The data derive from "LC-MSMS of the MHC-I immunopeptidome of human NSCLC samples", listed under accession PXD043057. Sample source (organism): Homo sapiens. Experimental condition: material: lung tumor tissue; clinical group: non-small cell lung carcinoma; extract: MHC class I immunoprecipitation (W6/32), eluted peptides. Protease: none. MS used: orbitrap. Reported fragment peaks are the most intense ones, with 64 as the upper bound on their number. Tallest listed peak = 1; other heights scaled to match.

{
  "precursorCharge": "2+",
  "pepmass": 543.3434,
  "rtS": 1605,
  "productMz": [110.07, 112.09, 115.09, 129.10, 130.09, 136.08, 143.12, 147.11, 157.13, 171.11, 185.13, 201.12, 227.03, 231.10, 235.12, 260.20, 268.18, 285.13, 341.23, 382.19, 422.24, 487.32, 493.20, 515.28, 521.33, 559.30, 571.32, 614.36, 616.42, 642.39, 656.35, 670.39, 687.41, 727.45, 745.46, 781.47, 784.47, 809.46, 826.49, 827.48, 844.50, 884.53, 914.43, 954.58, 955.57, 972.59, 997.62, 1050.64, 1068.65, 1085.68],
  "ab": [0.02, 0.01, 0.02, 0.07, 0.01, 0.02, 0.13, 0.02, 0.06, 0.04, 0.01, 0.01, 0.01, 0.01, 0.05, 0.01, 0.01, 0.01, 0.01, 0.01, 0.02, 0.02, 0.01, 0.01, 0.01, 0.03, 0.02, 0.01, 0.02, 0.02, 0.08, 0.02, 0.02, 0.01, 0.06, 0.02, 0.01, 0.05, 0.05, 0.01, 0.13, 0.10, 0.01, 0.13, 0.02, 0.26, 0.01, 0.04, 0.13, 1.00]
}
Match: ALRETVRKL
Certainty: 99%
Other possibilities: none found
Modified residues: none; Calculated monoisotopic mass: 1084.6717 Da; Precursor error: +0.5 ppm; Share of listed intensity explained: 56%; Bonds covered: 7 of 8; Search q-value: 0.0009; Organism: Homo sapiens; Observed mass: 1084.672 Da; Residues whose order the peaks leave open: A1-L2
Fragment ions: 112.09 is R-NH3 immonium, 157.13 is a2, 185.13 is b2, 260.20 is y2, 341.23 is b3, 571.32 is b5, 616.42 is y5, 642.39 is a6, 670.39 is b6, 727.45 is y6-H2O, 745.46 is y6, 809.46 is b7-NH3, 826.49 is b7, 884.53 is y7-NH3, 954.58 is b8, 997.62 is y8-NH3, 1085.68 is p